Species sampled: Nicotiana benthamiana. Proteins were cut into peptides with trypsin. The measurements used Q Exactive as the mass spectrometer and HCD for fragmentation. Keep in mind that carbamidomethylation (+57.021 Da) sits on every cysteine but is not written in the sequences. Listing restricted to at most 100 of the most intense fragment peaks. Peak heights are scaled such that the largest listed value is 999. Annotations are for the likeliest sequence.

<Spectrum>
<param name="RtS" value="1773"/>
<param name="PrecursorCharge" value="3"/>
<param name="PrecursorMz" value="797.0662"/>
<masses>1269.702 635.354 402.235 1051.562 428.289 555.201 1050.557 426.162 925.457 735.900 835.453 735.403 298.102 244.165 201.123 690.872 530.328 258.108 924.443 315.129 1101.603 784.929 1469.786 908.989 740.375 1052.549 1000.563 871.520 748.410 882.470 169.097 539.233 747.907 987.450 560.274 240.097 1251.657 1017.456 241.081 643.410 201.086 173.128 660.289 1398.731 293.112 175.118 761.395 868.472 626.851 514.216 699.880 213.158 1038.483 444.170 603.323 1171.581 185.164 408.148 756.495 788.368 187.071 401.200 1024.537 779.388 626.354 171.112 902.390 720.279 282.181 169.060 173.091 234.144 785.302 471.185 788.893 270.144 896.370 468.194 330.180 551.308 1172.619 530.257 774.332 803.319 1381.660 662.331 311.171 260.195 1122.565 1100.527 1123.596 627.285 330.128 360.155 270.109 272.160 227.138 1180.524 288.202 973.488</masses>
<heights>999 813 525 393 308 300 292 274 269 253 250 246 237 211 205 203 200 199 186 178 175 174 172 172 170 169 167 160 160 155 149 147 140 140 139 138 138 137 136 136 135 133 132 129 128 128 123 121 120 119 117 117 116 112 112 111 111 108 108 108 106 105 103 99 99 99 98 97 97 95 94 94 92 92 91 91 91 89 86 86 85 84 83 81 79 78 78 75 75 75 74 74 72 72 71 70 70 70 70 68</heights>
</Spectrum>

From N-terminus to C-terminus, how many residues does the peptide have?
It has 22 residues.

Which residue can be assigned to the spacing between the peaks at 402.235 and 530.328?
With a residue mass of 128.095, lysine (K) matches the gap of 128.093.

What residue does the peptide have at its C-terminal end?
It is lysine (K).

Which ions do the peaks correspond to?
234.144 -> y2 | 402.235 -> y4 | 530.328 -> y5 | 643.410 -> y6 | 756.495 -> y7 | 871.520 -> y8 | 1000.563 -> y9 | 1101.603 -> y10 | 551.308 -> y10++ | 1269.702 -> y12 | 635.354 -> y12++ | 1398.731 -> y13 | 699.880 -> y13++ | 1469.786 -> y14 | 735.403 -> y14++ | 784.929 -> y15++ | 835.453 -> y16++ | 908.989 -> y17++ | 187.071 -> b2 | 444.170 -> b4 | 720.279 -> b6 | 626.354 -> y12-H2O++ | 626.851 -> y12-NH3++ | 690.872 -> y13-H2O++ | 169.060 -> b2-H2O | 298.102 -> b3-H2O | 426.162 -> b4-H2O | 555.201 -> b5-H2O | 803.319 -> b7-H2O | 902.390 -> b8-H2O | 169.097 -> internal PA | 171.112 -> internal VA | 173.091 -> internal AT | 173.128 -> internal TV-CO | 201.086 -> internal AE | 201.123 -> internal TV | 240.097 -> internal EQ-H2O | 258.108 -> internal EQ | 270.144 -> internal PAT | 272.160 -> internal TVA | 315.129 -> internal GEQ | 401.200 -> internal TVAE | 514.216 -> internal PATED | 735.900 -> y14++ M+1

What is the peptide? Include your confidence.
* EGEQEFTVAEPATEDIIKPASK (confident)

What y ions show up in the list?
y2, y4, y5, y6, y7, y8, y9, y10, y12, y13, y14, y15, y16 and y17.

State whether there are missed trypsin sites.
None were missed.